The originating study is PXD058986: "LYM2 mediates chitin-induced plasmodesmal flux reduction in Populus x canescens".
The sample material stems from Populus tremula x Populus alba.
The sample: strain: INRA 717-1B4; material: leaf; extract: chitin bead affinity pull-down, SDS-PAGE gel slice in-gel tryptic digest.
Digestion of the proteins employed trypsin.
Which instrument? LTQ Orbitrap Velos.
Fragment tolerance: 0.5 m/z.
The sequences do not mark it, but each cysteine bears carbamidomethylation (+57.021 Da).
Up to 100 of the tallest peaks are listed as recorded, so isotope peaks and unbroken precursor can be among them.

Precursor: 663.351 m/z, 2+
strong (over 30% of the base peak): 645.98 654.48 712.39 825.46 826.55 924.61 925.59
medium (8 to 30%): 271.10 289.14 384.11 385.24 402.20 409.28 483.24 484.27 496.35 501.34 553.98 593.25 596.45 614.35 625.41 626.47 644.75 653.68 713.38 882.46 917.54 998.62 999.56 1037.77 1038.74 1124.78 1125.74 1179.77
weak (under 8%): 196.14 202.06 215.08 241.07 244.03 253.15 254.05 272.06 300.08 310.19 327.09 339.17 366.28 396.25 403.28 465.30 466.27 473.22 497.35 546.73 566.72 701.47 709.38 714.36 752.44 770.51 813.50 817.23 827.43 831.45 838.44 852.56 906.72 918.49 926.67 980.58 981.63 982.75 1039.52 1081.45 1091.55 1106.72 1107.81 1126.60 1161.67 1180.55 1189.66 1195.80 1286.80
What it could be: {"SNSIVLSESVYK": "very high"}
Monoisotopic mass: 1324.6874 Da | Explained intensity: 72% | Bonds covered: 10 of 11 | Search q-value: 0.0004 | Residues whose order the peaks leave open: S1-N2
Matched peaks:
825.46 y(7)
924.61 y(8)
712.39 y(6)
654.48 prec-H2O++
925.59 y(8) iso1
826.55 y(7) iso1
1124.78 y(10)
496.35 y(4)
713.38 y(6) iso1
384.11 b(4)-H2O
483.24 b(5)-H2O
625.41 y(5)
501.34 b(5)
596.45 b(6)-H2O
1125.74 y(10) iso1
271.10 b(3)-H2O
1037.77 y(9)
614.35 b(6)
402.20 b(4)
998.62 b(10)-H2O
409.28 y(3)
289.14 b(3)
553.98 y(10)-H2O++
1179.77 b(11)
917.54 b(9)
813.50 b(8)-NH3
310.19 y(2)
1161.67 b(11)-H2O
701.47 b(7)
918.49 b(9) iso1
497.35 y(4) iso1
403.28 b(4) iso1
202.06 b(2)
1106.72 y(10)-H2O